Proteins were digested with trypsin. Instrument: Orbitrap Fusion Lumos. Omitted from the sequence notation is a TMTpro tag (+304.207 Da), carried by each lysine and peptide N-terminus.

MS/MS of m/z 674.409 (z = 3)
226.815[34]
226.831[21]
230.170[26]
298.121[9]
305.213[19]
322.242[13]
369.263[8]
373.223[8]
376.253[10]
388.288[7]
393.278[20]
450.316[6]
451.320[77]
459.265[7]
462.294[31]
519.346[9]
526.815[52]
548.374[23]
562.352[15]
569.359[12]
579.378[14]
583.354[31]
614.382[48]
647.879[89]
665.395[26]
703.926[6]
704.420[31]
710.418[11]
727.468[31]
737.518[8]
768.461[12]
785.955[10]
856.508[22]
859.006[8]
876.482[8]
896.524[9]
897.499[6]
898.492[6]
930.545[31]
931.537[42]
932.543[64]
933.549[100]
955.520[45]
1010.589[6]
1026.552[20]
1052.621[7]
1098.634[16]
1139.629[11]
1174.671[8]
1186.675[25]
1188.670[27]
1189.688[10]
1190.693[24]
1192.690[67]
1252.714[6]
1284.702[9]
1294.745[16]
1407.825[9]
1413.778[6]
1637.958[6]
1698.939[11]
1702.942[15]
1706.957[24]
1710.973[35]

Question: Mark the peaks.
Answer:
451.320 → y1 +K
614.382 → y2 +Y
727.468 → y3 +I
856.508 → y4 +Q(+0.98)
1098.634 → y6 +EI
1284.702 → y8 +AD
737.518 → b1 +K
369.263 → b1 2+
462.294 → b3 2+ +AD
1052.621 → b4 +E
526.815 → b4 2+
583.354 → b5 2+ +I
1294.745 → b6 +Q(+0.98)
647.879 → b6 2+
1407.825 → b7 +I
704.420 → b7 2+
785.955 → b8 2+ +Y
305.213 → tag ion

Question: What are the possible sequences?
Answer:
* KADEIQ(+0.98)IYK: very strong

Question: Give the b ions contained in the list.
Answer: b1, b3, b4, b5, b6, b7 and b8.